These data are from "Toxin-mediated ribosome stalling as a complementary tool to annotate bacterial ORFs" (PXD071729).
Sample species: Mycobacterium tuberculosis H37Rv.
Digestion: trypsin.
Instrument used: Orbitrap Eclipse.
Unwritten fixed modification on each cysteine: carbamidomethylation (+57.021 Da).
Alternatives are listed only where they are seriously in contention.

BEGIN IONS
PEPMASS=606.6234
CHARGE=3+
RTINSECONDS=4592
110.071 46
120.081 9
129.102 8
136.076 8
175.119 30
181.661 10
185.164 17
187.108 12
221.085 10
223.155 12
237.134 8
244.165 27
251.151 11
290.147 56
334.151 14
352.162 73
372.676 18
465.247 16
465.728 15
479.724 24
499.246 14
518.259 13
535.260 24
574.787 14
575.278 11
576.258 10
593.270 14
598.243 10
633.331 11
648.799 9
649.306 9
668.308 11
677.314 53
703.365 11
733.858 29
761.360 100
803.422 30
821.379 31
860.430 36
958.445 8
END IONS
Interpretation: DVHIGPSDHVGWLDDR
Posterior probability: 99%
PTMs: none | Monoisotopic mass: 1816.8493 Da | Bonds covered: 10 of 15 | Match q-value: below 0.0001 | Measured neutral mass: 1816.848 Da
Fragment ions: imm. H 110.071 | y1 175.119 | a2 187.108 | int HI-CO 223.155 | int VH 237.134 | int HI 251.151 | y2 290.147 | b3-H2O 334.151 | b3 352.162 | b4 465.247 | b9++ 479.724 | y8++ 499.246 | y4 518.259 | y14+++ 535.260 | int PSDHVG 593.270 | y11++ 648.799 | y11++ isotope 649.306 | y12-H2O++ 668.308 | y12++ 677.314 | y13++ 733.858 | y6 761.360 | b8 821.379 | y7 860.430 | b9 958.445